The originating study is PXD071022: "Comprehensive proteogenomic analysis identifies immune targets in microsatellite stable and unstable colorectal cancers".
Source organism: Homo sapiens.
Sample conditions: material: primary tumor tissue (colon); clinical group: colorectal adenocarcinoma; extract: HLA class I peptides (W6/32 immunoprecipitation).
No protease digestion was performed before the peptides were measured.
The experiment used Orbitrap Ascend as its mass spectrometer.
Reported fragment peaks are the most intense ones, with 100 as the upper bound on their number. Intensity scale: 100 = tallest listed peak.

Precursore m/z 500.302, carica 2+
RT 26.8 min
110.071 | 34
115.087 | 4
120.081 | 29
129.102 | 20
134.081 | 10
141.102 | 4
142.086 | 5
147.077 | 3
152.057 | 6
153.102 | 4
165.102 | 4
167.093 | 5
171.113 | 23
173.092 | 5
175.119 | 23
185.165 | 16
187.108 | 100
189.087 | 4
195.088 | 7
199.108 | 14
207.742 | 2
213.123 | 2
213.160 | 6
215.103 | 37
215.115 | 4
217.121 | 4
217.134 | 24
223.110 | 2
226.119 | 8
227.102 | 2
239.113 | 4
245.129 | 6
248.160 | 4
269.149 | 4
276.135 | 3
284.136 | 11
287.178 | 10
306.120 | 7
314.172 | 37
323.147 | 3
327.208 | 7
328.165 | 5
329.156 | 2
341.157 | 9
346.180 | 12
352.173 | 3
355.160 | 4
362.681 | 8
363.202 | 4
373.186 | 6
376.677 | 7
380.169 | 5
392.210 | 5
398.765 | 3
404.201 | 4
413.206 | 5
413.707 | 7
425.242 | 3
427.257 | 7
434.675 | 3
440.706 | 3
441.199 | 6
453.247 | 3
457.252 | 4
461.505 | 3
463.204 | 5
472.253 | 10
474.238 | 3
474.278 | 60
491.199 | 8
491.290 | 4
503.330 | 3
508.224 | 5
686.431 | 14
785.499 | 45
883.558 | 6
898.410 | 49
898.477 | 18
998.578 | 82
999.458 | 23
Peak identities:
175.119	y1
187.108	a2
215.103	b2
215.115	y2-NH3
287.178	y5++
314.172	b3
329.156	y3-NH3
346.180	y3
427.257	b4
457.252	y4-NH3
474.278	y4
686.431	y6
785.499	y7
Putative IDs: {"DVVIVKNGR": "very high"}
Formula: C43H78N14O13
Matched intensity: 37%
Backbone bonds with an ion: 6 of 8
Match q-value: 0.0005
Protein match: SPRY domain-containing protein 7 (SPRYD7, Q5W111)
Observed mass: 998.589 Da
Order not fixed by the main ion series: D1-V2, N7-G8